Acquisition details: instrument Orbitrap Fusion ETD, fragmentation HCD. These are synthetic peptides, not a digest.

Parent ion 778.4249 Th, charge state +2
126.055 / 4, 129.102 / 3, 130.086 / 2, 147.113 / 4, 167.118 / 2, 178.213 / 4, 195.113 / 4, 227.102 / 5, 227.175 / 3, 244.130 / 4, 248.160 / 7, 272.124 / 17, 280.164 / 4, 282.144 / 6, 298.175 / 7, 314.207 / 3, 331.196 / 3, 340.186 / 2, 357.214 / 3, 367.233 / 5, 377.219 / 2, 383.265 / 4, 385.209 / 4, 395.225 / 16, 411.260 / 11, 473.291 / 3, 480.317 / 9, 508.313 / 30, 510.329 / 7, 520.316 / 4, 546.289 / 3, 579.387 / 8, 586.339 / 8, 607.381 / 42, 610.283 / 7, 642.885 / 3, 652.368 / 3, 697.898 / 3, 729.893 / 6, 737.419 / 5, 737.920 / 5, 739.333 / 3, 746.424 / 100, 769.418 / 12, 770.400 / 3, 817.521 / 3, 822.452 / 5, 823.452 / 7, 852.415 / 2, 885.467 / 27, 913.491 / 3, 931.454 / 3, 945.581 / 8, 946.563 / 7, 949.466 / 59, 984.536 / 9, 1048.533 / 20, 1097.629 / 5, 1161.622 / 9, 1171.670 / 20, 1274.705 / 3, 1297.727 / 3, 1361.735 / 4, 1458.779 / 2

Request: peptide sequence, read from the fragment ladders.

Charge 2+ and m/z 778.4249 put the neutral mass of the precursor at 1554.835 Da.

The y series is read from the C-terminus and starts from water plus a proton (19.018):
y1 147.113: +128.095 = K
y2 248.160: +101.047 = T
y ion 610.283: +362.123 = residues left unassigned
y ion 739.333: +129.050 = E
y ion 852.415: +113.082 = L/I
y ion 949.466: +97.051 = P
y ion 1048.533: +99.067 = V
y ion 1274.705: +226.172 = possibly L/I + L/I
y ion 1361.735: +87.030 = S
y ion 1458.779: +97.044 = P
Final y -> MH+: 97.06 = P

b series | from N-terminus | start H+ (1.007):
b2 195.113: +194.106 = possibly P + P
b3 282.144: +87.031 = S
b4 395.225: +113.081 = L/I
b5 508.313: +113.088 = L/I
b6 607.381: +99.068 = V
b8 817.521: +210.140 = a gap that may be L/I + P (this step gives no order)
b9 946.563: +129.042 = E

That gives PPSLLVPLE<gap 362.123>TK; these steps do not settle the rest. Mass does not tell L from I, so L stands for either.

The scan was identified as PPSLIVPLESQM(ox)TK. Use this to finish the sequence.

SQM(ox) weighs 362.126, for the gap of 362.123.
The whole peptide comes to 1554.833 Da, against 1554.835 measured.

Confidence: 0.99
Marked peaks: {"y1-H2O": 129.10, "y1-NH3": 130.09, "y1": 147.11, "a2": 167.12, "b2": 195.11, "LI internal": 227.18, "y2": 248.16, "PSL-H2O internal": 280.16, "b3": 282.14, "PSL internal": 298.18, "SLI internal": 314.21, "y3-CH4SO": 331.20, "PLE internal": 340.19, "a4": 367.23, "b4-H2O": 377.22, "b4": 395.23, "PSLI internal": 411.26, "a5": 480.32, "b5": 508.31, "PSLIV internal": 510.33, "y5-CH4SO": 546.29, "a6": 579.39, "b6": 607.38, "y5": 610.28, "y13-CH4SO++": 697.90, "y13++": 729.89, "y6": 739.33, "prec-CH4SO++": 746.42, "prec-H2O++": 769.42, "b8": 817.52, "y7": 852.42, "y8-CH4SO": 885.47, "y8-H2O": 931.45, "b9": 946.56, "y8": 949.47, "y9-CH4SO": 984.54, "y9": 1048.53, "y10-CH4SO": 1097.63, "y11": 1274.71, "y12-CH4SO": 1297.73, "y12": 1361.74, "y13": 1458.78}